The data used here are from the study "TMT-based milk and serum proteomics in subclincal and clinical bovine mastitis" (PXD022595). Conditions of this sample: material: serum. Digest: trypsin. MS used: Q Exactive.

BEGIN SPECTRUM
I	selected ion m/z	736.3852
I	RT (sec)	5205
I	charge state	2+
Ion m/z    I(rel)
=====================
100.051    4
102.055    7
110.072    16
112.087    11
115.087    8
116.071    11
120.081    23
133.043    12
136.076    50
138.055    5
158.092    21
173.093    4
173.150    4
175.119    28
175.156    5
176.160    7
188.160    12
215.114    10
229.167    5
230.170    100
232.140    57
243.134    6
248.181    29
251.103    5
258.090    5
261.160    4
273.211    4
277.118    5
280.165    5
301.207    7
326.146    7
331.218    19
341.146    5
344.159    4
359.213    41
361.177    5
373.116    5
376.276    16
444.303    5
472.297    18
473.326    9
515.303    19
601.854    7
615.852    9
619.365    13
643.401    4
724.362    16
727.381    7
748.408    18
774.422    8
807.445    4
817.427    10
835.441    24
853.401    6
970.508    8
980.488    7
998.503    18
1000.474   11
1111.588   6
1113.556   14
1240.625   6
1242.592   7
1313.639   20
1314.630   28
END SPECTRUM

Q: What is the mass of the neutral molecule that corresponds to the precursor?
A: Take the m/z, subtract 1.00728, multiply what remains by 2, and you get 1470.756 Da.

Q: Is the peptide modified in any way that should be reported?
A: Yes, specifically a TMT 6/10/11-plex tag on the N-terminus.

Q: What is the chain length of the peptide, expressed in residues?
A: Length: 10 residues.

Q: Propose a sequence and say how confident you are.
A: (+229.16)-ELFESYIEGR (99%)

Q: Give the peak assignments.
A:
102.055: imm E
112.087: imm R-NH3
120.081: imm F
136.076: imm Y
158.092: y1-NH3
175.119: y1
215.114: y2-NH3
230.170: whole tag
232.140: y2
243.134: int. IE
251.103: int. SY
261.160: int. LF
277.118: int. FE
331.218: a1
344.159: y3-NH3
359.213: b1
444.303: a2
472.297: b2
619.365: b3
724.362: y6
727.381: parent-H2O++
748.408: b4
807.445: a5
817.427: b5-H2O
835.441: b5
853.401: y7
970.508: a6
980.488: b6-H2O
998.503: b6
1000.474: y8
1111.588: b7
1113.556: y9
1240.625: b8

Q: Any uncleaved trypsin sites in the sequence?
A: The peptide contains none.